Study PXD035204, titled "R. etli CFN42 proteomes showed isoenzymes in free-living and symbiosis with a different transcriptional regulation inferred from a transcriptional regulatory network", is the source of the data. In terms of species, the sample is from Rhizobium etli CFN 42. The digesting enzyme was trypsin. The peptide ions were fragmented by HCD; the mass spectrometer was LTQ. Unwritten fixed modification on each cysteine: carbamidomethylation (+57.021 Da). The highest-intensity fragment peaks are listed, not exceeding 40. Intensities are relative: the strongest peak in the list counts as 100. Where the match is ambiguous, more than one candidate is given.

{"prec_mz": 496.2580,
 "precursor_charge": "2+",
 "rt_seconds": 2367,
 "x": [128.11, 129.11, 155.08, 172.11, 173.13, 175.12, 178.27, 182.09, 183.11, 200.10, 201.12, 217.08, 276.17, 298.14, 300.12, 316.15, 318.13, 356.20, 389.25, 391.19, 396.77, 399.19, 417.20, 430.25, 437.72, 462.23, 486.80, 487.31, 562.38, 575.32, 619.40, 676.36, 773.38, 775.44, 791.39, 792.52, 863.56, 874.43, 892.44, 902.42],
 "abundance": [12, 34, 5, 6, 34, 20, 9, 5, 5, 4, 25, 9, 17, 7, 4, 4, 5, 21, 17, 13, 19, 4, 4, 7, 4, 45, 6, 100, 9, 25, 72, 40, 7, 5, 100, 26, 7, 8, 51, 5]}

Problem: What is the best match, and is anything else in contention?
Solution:
1. VTDTLASER (confidence 0.99)

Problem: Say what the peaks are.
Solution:
- a2, 173.13
- y1, 175.12
- b2-H2O, 183.11
- b2, 201.12
- int(TD), 217.08
- b3-H2O, 298.14
- int(TDT-H2O), 300.12
- b3, 316.15
- int(TDT), 318.13
- y3, 391.19
- b4-H2O, 399.19
- b4, 417.20
- y8-H2O^2+, 437.72
- y4, 462.23
- y5, 575.32
- y6, 676.36
- y7-H2O, 773.38
- y7, 791.39
- y8-H2O, 874.43
- y8, 892.44